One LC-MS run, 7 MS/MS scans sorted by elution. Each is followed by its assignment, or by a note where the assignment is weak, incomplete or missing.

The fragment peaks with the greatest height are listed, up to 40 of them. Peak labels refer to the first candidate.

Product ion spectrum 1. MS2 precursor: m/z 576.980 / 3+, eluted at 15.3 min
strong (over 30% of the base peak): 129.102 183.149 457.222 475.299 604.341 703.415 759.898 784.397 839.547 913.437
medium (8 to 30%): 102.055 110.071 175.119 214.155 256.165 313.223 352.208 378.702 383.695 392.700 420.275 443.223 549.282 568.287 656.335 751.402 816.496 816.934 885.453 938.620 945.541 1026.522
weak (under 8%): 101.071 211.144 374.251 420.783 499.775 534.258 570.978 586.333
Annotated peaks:
175.119	y1
374.251	y3
475.299	y4
604.341	y5
703.415	y6
352.208	y6^2+
816.496	y7
945.541	y8
759.898	y13^2+
211.144	b2
656.335	b6
784.397	b7
392.700	b7^2+
913.437	b8
457.222	b8^2+
1026.522	b9
586.333	y5-H2O
383.695	b7-H2O^2+
183.149	a2
570.978	precursor-H2O^3+
101.071	imm(Q)
102.055	imm(E)
Best match: (+26)-AIDRSSQEIVETAKR - good, 85%; alternatively something else - speculative, 15%
Explained intensity: 65% | Source protein: Small ribosomal subunit protein uS10 (rpsJ, B2UMU1)

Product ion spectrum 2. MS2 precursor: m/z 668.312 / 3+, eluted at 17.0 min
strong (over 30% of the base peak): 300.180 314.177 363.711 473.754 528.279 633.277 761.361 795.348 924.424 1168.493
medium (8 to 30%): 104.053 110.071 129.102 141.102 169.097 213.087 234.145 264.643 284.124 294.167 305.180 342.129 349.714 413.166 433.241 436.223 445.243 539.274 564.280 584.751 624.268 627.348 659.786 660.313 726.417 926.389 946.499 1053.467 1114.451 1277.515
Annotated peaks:
234.145	y2
433.241	y4
564.280	y5
795.348	y7
926.389	y8
1114.451	y10
1277.515	y11
294.167	b2
528.279	b4
264.643	b4^2+
627.348	b5
314.177	b5^2+
726.417	b6
363.711	b6^2+
445.243	b7^2+
946.499	b8
473.754	b8^2+
539.274	b9^2+
129.102	y1-H2O
924.424	y16-H2O^2+
104.053	imm(M)
110.071	imm(H)
Best match: HRPHVVYGMMGC(pam)MAQSK - fair, 75%; alternatively something else - speculative, 25%

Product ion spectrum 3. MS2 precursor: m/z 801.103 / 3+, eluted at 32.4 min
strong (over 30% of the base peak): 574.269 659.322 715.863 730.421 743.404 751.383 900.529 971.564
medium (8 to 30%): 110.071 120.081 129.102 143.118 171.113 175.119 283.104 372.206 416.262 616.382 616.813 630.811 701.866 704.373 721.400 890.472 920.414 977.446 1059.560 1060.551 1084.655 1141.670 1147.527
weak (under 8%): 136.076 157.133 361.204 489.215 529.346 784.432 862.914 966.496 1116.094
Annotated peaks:
175.119	y1
416.262	y4
529.346	y5
616.382	y6
730.421	y7
900.529	y9
971.564	y10
1084.655	y11
1141.670	y12
966.496	y18^2+
1116.094	y21^2+
171.113	b2
1147.527	b10
574.269	b10^2+
630.811	b11^2+
659.322	b12^2+
715.863	b13^2+
751.383	b14^2+
784.432	y8-NH3
143.118	a2
110.071	imm(H)
Best match: AVISVHC(pam)HNDLGLAVANSLAAVR - fair, 70%; alternatively something else - speculative, 30%

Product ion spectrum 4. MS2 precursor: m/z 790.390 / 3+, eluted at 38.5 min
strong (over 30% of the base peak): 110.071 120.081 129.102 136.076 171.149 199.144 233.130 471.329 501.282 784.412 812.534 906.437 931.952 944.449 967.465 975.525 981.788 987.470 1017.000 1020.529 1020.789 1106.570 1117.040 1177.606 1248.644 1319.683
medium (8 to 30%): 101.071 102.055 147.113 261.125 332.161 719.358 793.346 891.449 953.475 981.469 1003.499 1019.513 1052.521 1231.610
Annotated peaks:
147.113	y1
501.282	y4
719.358	y6
891.449	y8
793.346	b8
906.437	b9
1019.513	b10
129.102	y1-H2O
102.055	imm(E)
136.076	imm(Y)
Best match: DSGKNGYAIIISEETASMPAWK at M+1 - good, 90%
Explained intensity: 24% | Source protein: Peptidase M16 domain protein (Amuc_0576, B2UPD6)

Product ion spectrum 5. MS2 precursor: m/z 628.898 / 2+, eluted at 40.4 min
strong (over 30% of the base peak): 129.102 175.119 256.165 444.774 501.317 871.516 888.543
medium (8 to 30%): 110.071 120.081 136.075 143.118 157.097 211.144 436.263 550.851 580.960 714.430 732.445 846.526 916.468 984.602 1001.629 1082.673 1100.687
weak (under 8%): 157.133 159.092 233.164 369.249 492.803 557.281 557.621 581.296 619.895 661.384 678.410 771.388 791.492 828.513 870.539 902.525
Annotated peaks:
175.119	y1
678.410	y5
791.492	y6
888.543	y7
444.774	y7^2+
1001.629	y8
501.317	y8^2+
1100.687	y9
550.851	y9^2+
157.097	b2
256.165	b3
369.249	b4
1082.673	b10
661.384	y5-NH3
870.539	y7-H2O
871.516	y7-NH3
436.263	y7-NH3^2+
984.602	y8-NH3
492.803	y8-NH3^2+
129.102	a2
619.895	precursor-H2O^2+
211.144	int(LP)
714.430	int(PLFSLR)
120.081	imm(F)
Best match: GVVLPLFSLRR - firm, 99%
Explained intensity: 83% | Source protein: 4-alpha-glucanotransferase (Amuc_1621, B2ULZ7)

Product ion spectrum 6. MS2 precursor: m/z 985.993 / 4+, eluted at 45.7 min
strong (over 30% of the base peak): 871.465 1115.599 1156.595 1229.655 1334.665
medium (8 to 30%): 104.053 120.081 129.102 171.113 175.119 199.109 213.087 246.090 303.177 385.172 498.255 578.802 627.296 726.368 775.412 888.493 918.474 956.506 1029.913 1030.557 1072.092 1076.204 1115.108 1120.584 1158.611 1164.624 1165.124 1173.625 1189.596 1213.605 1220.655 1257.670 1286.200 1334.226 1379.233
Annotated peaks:
175.119	y1
871.465	y8
1156.595	y11
578.802	y11^2+
246.090	b2
1120.584	b20^2+
1213.605	b22^2+
104.053	imm(M)
120.081	imm(F)
Best match: MNISVLDRFLKYVSVGSQSDADSATVPSTPGQTELAR at M+1 - tentative, 55%; alternatively something else - tentative, 45%

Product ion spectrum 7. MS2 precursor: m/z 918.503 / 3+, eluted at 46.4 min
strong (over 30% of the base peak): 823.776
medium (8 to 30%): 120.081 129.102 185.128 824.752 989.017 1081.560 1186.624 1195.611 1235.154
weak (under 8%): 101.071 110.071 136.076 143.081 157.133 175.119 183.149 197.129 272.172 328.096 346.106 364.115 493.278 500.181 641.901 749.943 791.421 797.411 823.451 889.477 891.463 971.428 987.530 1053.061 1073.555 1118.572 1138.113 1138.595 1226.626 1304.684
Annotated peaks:
175.119	y1
641.901	y12^2+
749.943	y14^2+
989.017	y18^2+
1053.061	y19^2+
1081.560	y20^2+
1138.113	y21^2+
1186.624	y22^2+
1235.154	y23^2+
823.776	y23^3+
185.128	b2
1226.626	y23-NH3^2+
157.133	a2
493.278	int(PPIGQ)
101.071	imm(Q)
136.076	imm(Y)
Best match: LAVPPIGQPCYDSENRLVGIVLGVSR at M+1 - good, 90%
Explained intensity: 60% | Source protein: PDZ/DHR/GLGF domain protein (Amuc_0461, B2UNI7)

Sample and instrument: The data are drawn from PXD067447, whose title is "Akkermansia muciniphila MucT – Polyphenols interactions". The biological source of the sample is Akkermansia muciniphila ATCC BAA-835. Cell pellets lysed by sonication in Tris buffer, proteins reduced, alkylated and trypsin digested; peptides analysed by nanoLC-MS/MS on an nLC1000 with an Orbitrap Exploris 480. Sample details: strain: MucT (ATCC BAA-835); material: cells; medium: basal medium; treatment: vehicle control; time: 21 h. Enzyme used for proteolysis: trypsin. Peptides were fragmented with HCD and the spectra were recorded on Orbitrap Exploris 480.